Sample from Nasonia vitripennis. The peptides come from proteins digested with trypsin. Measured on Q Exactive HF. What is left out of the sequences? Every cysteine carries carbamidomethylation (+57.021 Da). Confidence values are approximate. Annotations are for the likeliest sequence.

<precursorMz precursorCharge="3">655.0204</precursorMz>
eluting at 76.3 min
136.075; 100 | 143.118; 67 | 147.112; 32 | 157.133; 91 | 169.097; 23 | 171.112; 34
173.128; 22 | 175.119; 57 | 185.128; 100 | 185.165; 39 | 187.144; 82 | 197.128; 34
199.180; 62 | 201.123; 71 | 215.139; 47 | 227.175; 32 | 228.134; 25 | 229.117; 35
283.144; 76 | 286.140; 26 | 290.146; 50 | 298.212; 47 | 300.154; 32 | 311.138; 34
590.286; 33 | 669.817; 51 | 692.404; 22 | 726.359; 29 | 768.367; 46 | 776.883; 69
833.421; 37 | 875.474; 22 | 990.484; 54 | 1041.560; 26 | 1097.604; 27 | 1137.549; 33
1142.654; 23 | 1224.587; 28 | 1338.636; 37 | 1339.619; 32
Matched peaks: 185.128 = b2, 157.133 = a2, 187.144 = internal IT-28, 776.883 = y14^2, 143.118 = internal LG-28, 199.180 = internal II-28, 175.119 = y1, 990.484 = y9, 669.817 = y12^2, 290.146 = y2, 298.212 = b3, 215.139 = internal IT, 768.367 = y14-17^2, 833.421 = y15^2, 1338.636 = y12, 197.128 = internal IT-18, 171.112 = internal LG, 590.286 = y5, 1137.549 = y10, 227.175 = internal II, 300.154 = internal ELG, 726.359 = y13^2, 1224.587 = y11, 228.134 = internal IN
Peptide candidates:
1. AIIITINSFGTELGKDDR | near certain, 99%
Chemical formula: C86H143N23O29
Monoisotopic mass: 1962.0422 Da
Share of listed intensity explained: 66%
Cleavages seen: 11 of 17
Protein match: V-type proton ATPase subunit (100117789, A0A7M7G7C4)
Measured neutral mass: 1962.039 Da